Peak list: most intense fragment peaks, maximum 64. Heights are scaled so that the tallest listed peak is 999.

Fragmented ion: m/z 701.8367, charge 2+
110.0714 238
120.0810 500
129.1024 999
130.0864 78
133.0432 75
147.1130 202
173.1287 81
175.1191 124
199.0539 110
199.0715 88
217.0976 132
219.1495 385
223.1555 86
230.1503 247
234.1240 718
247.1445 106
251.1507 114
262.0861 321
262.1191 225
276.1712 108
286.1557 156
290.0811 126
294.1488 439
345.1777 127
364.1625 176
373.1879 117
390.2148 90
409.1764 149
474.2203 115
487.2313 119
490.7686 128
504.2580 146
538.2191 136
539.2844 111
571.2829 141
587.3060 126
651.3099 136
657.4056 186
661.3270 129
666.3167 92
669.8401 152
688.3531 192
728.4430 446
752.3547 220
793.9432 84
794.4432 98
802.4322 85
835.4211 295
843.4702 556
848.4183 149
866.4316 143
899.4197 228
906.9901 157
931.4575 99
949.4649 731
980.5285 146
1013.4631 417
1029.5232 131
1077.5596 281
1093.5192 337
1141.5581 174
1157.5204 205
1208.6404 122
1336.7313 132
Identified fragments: y1 = 147.1130; y2 = 294.1488; y3 = 409.1764; y4 = 538.2191; y7 = 899.4197; y8 = 1013.4631; y9 = 1141.5581; y9^2+ = 571.2829; b2 = 262.1191; b3 = 390.2148; b4 = 504.2580; y1-H2O = 129.1024; y1-NH3 = 130.0864; y2-CH4SO = 230.1503; y3-CH4SO = 345.1777; y4-CH4SO = 474.2203; y5-CH4SO = 587.3060; y6-CH4SO = 688.3531; y7-CH4SO = 835.4211; y8-CH4SO = 949.4649; y9-CH4SO = 1077.5596; y9-CH4SO^2+ = 539.2844; b3-NH3 = 373.1879; b4-NH3 = 487.2313; a2 = 234.1240; precursor-CH4SO^2+ = 669.8401; imm(F) = 120.0810
Top candidate: NFKNFTLEDM(+15.99)K 99%
Formula: C62H95N15O20S
Precursor error: -0.7 ppm
Order taken from the database: N1-F2, F5-L7

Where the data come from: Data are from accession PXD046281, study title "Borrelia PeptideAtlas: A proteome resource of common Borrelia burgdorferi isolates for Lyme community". Sample organism: Borreliella burgdorferi. Sample conditions: run type: fraction series; strain: B31-5A4; extract: total proteome, high pH reversed-phase fractionation; fraction: fraction 3.